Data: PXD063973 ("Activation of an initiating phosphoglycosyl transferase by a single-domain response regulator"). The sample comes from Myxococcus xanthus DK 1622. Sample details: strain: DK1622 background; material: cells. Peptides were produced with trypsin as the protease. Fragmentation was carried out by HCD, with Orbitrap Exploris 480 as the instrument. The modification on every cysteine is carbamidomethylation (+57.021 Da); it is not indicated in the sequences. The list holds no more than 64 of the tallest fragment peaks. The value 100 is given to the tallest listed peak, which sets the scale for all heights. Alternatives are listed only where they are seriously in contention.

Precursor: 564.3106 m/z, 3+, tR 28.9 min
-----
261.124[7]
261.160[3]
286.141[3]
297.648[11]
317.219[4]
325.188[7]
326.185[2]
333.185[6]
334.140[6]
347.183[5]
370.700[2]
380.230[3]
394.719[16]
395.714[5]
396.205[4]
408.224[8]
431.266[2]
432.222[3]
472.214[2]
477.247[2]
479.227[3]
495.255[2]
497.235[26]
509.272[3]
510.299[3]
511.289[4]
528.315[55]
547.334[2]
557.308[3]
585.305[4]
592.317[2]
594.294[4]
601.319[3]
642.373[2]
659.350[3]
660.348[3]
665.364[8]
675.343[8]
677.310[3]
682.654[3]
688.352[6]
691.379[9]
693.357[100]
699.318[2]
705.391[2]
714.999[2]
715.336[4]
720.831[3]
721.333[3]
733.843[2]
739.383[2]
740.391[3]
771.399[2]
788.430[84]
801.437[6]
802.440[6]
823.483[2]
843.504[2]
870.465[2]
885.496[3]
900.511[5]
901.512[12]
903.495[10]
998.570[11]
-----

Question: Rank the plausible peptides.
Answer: TPSPGGPVPLPYPNLGK (confident, 99%)

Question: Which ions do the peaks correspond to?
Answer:
int(PY): 261.12
b3: 286.14
y3: 317.22
int(PNL): 325.19
y7²⁺: 394.72
int(PGGPV): 408.22
y4: 431.27
b6-H2O: 479.23
b6: 497.24
y5-NH3: 511.29
y5: 528.32
int(PYPNL): 585.31
b7: 594.29
a8: 665.36
b8-H2O: 675.34
y6: 691.38
b8: 693.36
y7-NH3: 771.40
y7: 788.43
y8: 901.51
b10: 903.50
y9: 998.57
Probable second peptide in the scan: LLVLSPDELK, 2+, precursor 563.84. Ions: y5 601.32, y6 688.35, y7 801.44, y8 900.51